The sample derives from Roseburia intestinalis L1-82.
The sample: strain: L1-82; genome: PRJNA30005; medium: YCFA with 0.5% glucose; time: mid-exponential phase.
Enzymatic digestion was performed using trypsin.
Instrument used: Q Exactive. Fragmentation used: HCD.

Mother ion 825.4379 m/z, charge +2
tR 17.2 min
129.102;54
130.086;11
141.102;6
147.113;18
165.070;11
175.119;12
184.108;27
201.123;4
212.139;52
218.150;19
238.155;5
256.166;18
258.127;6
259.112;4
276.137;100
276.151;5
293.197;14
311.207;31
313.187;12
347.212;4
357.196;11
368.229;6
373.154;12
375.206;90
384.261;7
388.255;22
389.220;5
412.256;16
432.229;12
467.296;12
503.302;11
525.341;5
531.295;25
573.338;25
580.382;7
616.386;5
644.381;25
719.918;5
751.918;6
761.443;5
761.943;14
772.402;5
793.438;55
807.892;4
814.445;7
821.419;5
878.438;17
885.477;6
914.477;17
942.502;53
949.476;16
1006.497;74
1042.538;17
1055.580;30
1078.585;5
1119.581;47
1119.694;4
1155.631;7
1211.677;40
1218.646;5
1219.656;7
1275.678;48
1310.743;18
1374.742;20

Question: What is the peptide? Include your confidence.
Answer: M[Oxidation]KVGVIGAGTM[Oxidation]GQGIAK
Confidence in the match: 99%

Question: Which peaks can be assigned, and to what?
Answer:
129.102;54 y1-H2O
130.086;11 y1-NH3
141.102;6 ?
147.113;18 y1
165.070;11 ?
175.119;12 ?
184.108;27 ?
201.123;4 y2-NH3
212.139;52 b2-CH4SO
218.150;19 y2
238.155;5 ?
256.166;18 int VGV
258.127;6 b2-H2O
259.112;4 b2-NH3
276.137;100 b2
276.151;5 ?
293.197;14 ?
311.207;31 b3-CH4SO
313.187;12 ?
347.212;4 a3
357.196;11 b3-H2O
368.229;6 b4-CH4SO
373.154;12 ?
375.206;90 b3
384.261;7 int KVGV
388.255;22 y4
389.220;5 ?
412.256;16 ?
432.229;12 b4
467.296;12 b5-CH4SO
503.302;11 a5
525.341;5 ?
531.295;25 b5
573.338;25 y6
580.382;7 b6-CH4SO
616.386;5 a6
644.381;25 b6
719.918;5 y16-CH4SO 2+
751.918;6 y16 2+
761.443;5 ?
761.943;14 ?
772.402;5 ?
793.438;55 p-CH4SO 2+
807.892;4 ?
814.445;7 y9-CH4SO
821.419;5 y8
878.438;17 y9
885.477;6 y10-CH4SO
914.477;17 ?
942.502;53 y11-CH4SO
949.476;16 y10
1006.497;74 y11
1042.538;17 ?
1055.580;30 y12-CH4SO
1078.585;5 ?
1119.581;47 y12
1119.694;4 ?
1155.631;7 ?
1211.677;40 y14-CH4SO
1218.646;5 y13
1219.656;7 y13 M+1
1275.678;48 y14
1310.743;18 y15-CH4SO
1374.742;20 y15

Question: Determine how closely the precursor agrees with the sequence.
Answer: Against the calculated m/z of 825.4393, the error is -1.7 ppm.

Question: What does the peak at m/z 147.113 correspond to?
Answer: m/z 147.113: y1, the last residue (K), charge 1+.